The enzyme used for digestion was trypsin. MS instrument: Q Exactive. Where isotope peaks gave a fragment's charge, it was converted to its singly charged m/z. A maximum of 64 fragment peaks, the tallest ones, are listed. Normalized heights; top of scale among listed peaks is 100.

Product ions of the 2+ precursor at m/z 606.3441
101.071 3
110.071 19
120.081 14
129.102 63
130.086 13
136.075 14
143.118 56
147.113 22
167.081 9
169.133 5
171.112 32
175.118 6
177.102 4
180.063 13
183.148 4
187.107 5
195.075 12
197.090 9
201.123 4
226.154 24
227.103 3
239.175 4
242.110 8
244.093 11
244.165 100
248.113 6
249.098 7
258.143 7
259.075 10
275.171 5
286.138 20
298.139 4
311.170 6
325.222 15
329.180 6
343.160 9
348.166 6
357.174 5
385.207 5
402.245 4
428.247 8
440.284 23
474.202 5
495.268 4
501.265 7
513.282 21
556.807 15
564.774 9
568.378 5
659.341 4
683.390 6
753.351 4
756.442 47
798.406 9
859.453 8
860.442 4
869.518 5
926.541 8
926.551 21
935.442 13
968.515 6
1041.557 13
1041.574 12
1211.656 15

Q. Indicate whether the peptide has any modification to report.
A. Negative.

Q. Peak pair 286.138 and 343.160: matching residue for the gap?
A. Observed 57.022, residue mass 57.021, matched to glycine (G).

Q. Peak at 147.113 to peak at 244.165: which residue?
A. The difference is 97.052, which corresponds to proline (P), residue mass 97.053.

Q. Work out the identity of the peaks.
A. y1 +K 147.113 | y2 +P 244.165 | y4 +PV 440.284 | y5 +K 568.378 | y7 +GM 756.442 | y8 +L 869.518 | y9 +G 926.551 | y10 +D 1041.574 | y11^2 +A 556.807 | b2 +VA 171.112 | b3 +D 286.138 | b4 +G 343.160 | b10 968.515 | y1-H2O 129.102 | y1-NH3 130.086 | y2-H2O 226.154 | y3-H2O 325.222 | a2 143.118 | a3 258.143 | internal ADG 244.093 | internal ADGL 357.174

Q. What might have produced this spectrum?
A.
1) VADGLGMKPVPK (99%)